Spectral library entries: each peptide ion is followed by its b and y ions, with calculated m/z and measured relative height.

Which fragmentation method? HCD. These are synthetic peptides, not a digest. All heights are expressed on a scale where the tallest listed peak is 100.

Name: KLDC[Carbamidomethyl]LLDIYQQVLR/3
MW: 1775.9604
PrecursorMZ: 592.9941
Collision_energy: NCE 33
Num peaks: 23
175.119 30 y1
242.186 3 b2
288.203 25 y2
315.668 2 b5^2+
322.198 4 y5^2+
357.213 8 b3
372.210 4 b6^2+
387.271 34 y3
403.730 10 y6^2+
429.723 5 b7^2+
486.265 1 b8^2+
515.330 83 y4
517.244 15 b4
630.328 41 b5
643.389 100 y5
695.855 1 b11^2+
743.412 16 b6
806.452 65 y6
858.439 80 b7
919.536 7 y7
971.523 36 b8
1034.563 13 y8
1134.586 5 b9

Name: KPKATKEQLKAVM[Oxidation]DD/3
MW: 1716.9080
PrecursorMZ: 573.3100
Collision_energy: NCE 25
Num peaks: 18
134.045 8 y1
226.155 19 b2
249.072 26 y2
327.719 10 b6^2+
392.240 18 b7^2+
396.107 18 y3
456.269 16 b8^2+
512.811 16 b9^2+
654.430 8 b6
661.911 44 b12^2+
682.840 13 y12^2+
694.308 10 y6
735.429 52 b13^2+
746.887 42 y13^2+
792.943 11 b14^2+
795.414 100 y14^2+
807.392 11 y7
935.450 10 y8

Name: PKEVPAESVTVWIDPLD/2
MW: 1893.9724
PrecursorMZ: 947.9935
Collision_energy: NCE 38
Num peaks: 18
226.155 19 b2
247.129 32 y2
344.182 100 y3
355.198 21 b3
454.266 26 b4
459.209 25 y4
519.777 5 b10^2+
551.319 2 b5
622.356 5 b6
662.351 4 b12^2+
751.398 12 b7
838.430 11 b8
937.499 10 b9
1038.547 14 b10
1137.615 24 b11
1323.694 8 b12
1436.778 3 b13
1551.805 2 b14

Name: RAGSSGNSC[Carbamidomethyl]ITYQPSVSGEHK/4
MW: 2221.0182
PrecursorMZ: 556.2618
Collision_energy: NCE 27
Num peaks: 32
147.113 2 y1
284.172 4 y2
285.167 1 b3
315.651 6 b7^2+
359.167 35 b8^2+
372.199 6 b4
411.535 2 y11^3+
420.714 24 y8^2+
439.183 4 b9^2+
449.230 4 y12^3+
459.231 12 b5
470.236 4 y4
484.743 9 y9^2+
502.573 5 y13^3+
516.253 23 b6
531.584 7 y14^3+
546.249 6 b11^2+
557.268 24 y5
566.275 12 y10^2+
616.799 48 y11^2+
630.295 40 b7
656.336 12 y6
673.341 39 y12^2+
717.327 18 b8
743.368 10 y7
753.356 18 y13^2+
796.872 8 y14^2+
840.421 100 y8
877.358 16 b9
968.480 7 y9
1131.543 4 y10
1232.591 5 y11

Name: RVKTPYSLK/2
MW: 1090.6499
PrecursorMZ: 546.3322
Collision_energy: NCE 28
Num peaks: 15
147.113 74 y1
260.197 47 y2
347.229 43 y3
373.221 10 b6^2+
384.272 10 b3
416.737 17 b7^2+
473.279 87 b8^2+
485.319 19 b4
510.292 6 y4
607.345 24 y5
708.393 9 y6
745.436 50 b6
832.468 58 b7
935.556 17 y8
945.552 100 b8

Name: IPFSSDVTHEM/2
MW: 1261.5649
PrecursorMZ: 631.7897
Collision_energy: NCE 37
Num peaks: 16
150.058 7 y1
211.144 32 b2
279.101 4 y2
358.213 3 b3
416.160 100 y3
445.245 2 b4
517.208 57 y4
575.248 22 y10^2+
616.276 19 y5
647.304 5 b6
731.303 14 y6
818.335 25 y7
847.420 3 b8
905.367 85 y8
1052.435 68 y9
1149.488 14 y10

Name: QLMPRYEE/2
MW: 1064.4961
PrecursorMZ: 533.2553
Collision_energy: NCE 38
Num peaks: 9
148.060 9 y1
242.150 7 b2
347.164 3 y5^2+
373.190 3 b3
459.729 5 b7^2+
596.267 8 y4
693.320 100 y5
824.361 55 y6
937.445 10 y7

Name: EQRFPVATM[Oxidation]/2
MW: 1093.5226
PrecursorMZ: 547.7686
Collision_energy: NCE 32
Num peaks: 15
166.053 100 y1
258.108 2 b2
267.101 64 y2
281.143 2 b4^2+
329.669 4 b5^2+
338.138 12 y3
414.210 15 b3
465.246 1 b8^2+
534.259 4 y5
561.278 14 b4
658.331 3 b5
757.399 40 b6
828.436 51 b7
837.429 4 y7
929.484 16 b8

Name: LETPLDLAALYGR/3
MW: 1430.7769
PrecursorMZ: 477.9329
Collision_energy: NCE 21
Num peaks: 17
175.119 1 y1
198.106 5 y3^2+
232.140 19 y2
243.134 2 b2
254.648 18 y4^2+
290.166 17 y5^2+
325.685 7 y6^2+
382.227 1 y7^2+
395.204 100 y3
508.288 57 y4
579.325 70 y5
595.332 1 y11^2+
650.362 16 y6
669.345 3 b6
782.429 2 b7
853.467 2 b8
924.504 3 b9

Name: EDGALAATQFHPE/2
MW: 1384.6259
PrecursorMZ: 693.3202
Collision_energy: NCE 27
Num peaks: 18
148.060 21 y1
245.077 8 b2
245.113 18 y2
302.098 18 b3
373.135 29 b4
382.172 12 y3
486.219 10 b5
507.256 4 y9^2+
529.241 11 y4
557.257 9 b6
619.794 2 b12^2+
657.299 17 y5
758.347 41 y6
829.384 70 y7
900.421 100 y8
1013.505 35 y9
1084.542 4 y10
1141.564 9 y11